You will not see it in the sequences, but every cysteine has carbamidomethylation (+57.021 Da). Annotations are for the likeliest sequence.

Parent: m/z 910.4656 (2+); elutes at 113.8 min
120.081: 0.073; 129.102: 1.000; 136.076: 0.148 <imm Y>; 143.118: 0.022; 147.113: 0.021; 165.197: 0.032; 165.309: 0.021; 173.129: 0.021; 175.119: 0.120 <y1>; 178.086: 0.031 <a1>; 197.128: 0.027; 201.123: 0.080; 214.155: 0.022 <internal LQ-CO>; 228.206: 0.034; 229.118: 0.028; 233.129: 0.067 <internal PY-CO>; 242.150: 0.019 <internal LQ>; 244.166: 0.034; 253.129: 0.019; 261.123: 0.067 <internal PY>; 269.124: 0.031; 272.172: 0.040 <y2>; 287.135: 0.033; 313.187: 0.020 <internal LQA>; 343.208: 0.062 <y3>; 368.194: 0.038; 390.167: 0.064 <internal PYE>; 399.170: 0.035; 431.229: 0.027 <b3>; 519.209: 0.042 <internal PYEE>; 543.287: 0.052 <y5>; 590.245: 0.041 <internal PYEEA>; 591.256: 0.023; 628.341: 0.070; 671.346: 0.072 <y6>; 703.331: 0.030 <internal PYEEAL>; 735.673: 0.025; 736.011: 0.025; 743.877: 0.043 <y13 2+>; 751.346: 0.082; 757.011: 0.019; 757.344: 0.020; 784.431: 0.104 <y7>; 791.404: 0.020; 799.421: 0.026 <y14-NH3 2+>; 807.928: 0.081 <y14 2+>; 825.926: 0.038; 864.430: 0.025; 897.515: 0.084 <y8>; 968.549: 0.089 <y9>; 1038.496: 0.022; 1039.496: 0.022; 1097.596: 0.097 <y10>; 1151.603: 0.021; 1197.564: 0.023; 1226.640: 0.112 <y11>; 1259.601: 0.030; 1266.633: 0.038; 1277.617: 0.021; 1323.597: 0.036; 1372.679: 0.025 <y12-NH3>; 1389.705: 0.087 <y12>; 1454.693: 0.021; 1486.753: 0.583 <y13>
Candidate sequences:
  (ac)-YKPYEEALLQAEAPR, highly likely
Intensity explained: 51%
Backbone bonds with an ion: 13 of 14
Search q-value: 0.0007
Species: Homo sapiens

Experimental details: The sample material stems from Homo sapiens. Sample conditions: strain: MOLM-14; material: cells; genotype: NRAS G12C; extract: multiplexed kinase inhibitor bead enrichment. Protease: trypsin. Setup: Q Exactive HF, HCD.